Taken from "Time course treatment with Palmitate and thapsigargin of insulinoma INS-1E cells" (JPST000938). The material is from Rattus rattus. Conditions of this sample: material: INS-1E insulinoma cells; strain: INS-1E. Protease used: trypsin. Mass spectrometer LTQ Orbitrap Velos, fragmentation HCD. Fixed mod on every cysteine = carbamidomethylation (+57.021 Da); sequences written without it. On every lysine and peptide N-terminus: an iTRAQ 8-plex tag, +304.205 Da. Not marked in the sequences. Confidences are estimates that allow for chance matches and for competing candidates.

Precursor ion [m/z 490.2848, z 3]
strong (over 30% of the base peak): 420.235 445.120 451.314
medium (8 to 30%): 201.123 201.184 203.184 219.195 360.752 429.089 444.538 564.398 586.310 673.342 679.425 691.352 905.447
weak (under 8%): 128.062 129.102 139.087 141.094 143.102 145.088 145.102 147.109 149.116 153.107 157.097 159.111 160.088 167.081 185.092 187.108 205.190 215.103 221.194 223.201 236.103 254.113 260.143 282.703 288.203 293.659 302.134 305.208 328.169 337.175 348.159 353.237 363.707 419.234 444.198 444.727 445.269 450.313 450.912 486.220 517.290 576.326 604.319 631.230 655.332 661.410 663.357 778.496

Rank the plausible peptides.
DPSSVDIK (prob. 99%)

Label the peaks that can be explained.
451.314	y(1)
564.398	y(2)
282.703	y(2)^2+
679.425	y(3)
778.496	y(4)
420.235	b(1)
517.290	b(2)
604.319	b(3)
691.352	b(4)
905.447	b(6)
661.410	y(3)-18
586.310	b(3)-18
673.342	b(4)-18
576.326	a(3)
663.357	a(4)
157.097	internal PS-28
159.111	internal SV-28
167.081	internal PS-18
185.092	internal PS
187.108	internal SV
215.103	internal VD
302.134	internal SVD
486.220	internal PSSVD
305.208	tag ion

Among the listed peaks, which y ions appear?
y1, y2, y3 and y4.

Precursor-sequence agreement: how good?
The expected m/z is 490.2871, making the error -4.7 ppm.